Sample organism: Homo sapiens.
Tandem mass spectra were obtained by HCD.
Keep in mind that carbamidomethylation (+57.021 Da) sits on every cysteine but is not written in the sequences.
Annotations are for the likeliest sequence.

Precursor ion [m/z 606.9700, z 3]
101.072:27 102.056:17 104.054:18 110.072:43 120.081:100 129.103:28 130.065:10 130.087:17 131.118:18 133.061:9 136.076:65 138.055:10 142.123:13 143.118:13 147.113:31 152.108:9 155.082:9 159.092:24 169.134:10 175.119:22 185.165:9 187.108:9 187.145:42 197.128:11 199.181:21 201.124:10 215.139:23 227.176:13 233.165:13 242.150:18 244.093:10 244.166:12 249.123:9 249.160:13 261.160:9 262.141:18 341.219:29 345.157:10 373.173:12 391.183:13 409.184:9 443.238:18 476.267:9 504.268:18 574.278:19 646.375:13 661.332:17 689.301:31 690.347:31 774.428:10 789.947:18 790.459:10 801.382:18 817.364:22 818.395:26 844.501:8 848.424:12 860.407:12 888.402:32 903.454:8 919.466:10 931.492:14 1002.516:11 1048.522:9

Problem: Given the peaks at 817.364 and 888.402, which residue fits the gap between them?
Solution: The interval measures 71.038 and matches alanine (A), residue mass 71.037.

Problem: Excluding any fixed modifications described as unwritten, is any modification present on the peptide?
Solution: No, none to report.

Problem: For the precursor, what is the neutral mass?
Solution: Neutral mass: 1817.888 Da; formula: (m/z − 1.00728) × 3.

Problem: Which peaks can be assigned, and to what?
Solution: y1 +K (147.113), y2 +D (262.141), y3 +E (391.183), y4 +L (504.268), y5 +W (690.347), y7 +LQ (931.492), b4 (443.238), b5 +M (574.278), b6 +D (689.301), b6²⁺ (345.157), b7 +Q (817.364), b7²⁺ (409.184), b8 +A (888.402), y1-H2O (129.103), y1-NH3 (130.087), y3-H2O (373.173), y6-NH3 (801.382), a8 (860.407), imm. Q (101.072), imm. E (102.056), imm. M (104.054), imm. W (159.092)

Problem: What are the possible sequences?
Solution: {"NRTAMDQALQWLEDK": "very likely, 90%"}

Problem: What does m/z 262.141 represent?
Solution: The peak at m/z 262.141 is assigned to y2, which represents the last 2 residues (DK), charge 1+.